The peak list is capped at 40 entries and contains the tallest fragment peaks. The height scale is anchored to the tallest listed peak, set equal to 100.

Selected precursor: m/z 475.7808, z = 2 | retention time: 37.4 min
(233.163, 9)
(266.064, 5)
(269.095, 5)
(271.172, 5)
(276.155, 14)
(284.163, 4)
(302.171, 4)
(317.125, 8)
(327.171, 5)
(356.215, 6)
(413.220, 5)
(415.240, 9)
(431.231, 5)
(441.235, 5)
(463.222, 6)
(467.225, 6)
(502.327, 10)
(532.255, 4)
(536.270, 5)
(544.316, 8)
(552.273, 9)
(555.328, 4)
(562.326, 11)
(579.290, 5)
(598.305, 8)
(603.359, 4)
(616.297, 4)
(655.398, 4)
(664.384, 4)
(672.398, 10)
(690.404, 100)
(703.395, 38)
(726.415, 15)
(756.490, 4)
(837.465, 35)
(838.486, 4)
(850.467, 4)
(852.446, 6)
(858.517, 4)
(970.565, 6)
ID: LFSTLLEK
How sure: 99%
Runners-up: none
Formula: C45H75N9O13 | Calculated monoisotopic mass: 949.5484 Da | Mass error: -1.5 ppm | Precursor neutral mass: 949.547 Da | Stretches of unproven order: S3-T4, E7-K8
Identified fragments:
  233.163 a2
  276.155 y2
  284.163 STL-H2O internal
  302.171 STL internal
  431.231 b4-H2O
  502.327 y4
  544.316 b5-H2O
  562.326 b5
  672.398 y6-H2O
  690.404 y6
  837.465 y7

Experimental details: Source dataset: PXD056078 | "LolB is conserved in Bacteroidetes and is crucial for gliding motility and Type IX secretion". The sample was taken from Flavobacterium johnsoniae. Protease: trypsin. Instrument = timsTOF Pro.